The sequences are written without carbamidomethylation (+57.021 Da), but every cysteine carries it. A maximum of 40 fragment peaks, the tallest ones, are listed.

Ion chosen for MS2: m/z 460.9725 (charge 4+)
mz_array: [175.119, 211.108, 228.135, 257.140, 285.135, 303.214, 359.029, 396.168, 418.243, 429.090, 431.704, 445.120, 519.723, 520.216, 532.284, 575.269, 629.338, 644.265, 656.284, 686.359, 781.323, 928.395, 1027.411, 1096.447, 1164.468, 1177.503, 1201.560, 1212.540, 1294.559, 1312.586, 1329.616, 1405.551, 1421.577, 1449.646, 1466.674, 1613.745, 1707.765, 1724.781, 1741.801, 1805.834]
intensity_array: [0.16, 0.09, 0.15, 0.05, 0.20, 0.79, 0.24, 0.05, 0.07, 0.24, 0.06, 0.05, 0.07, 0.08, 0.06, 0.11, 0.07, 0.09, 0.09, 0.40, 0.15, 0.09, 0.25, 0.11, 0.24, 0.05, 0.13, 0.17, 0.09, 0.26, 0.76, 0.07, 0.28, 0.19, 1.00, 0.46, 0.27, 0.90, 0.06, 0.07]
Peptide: VQFHQERDDGPNDKR
Estimated confidence: 99%
Mods: none
Chemical formula: C76H117N27O27
Mass error: -0.2 ppm
Explained intensity: 68%
Protein match: Far upstream element-binding protein 3 isoform X1 (LOC113494229, A0A7E5VJ04)
Organism: Trichoplusia ni
Precursor neutral mass: 1839.861 Da
Order taken from the database: E6-D9
Interpreted peaks:
ion	m/z
y1+	175.119
b2-NH3+	211.108
b2+	228.135
FH-CO internal	257.140
FH internal	285.135
y2+	303.214
y3+	418.243
y4+	532.284
y5+	629.338
y6+	686.359
y10+	1201.560
b10+	1212.540
y11-NH3+	1312.586
y11+	1329.616
y12-NH3+	1449.646
y12+	1466.674
y13+	1613.745
y14-NH3+	1724.781
y14+	1741.801

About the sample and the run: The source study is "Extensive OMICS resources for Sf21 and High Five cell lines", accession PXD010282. Species in the dataset: Spodoptera frugiperda and Trichoplusia ni. Sample conditions: strain: High Five; material: cells; extract: tryptic peptides, high pH reversed-phase prefractionated; method: MaxQuant Andromeda peak list, HCD FTMS. The protease here was trypsin. Peaks come from MaxQuant's processed lists, in which most multiply charged fragments are given as 1+.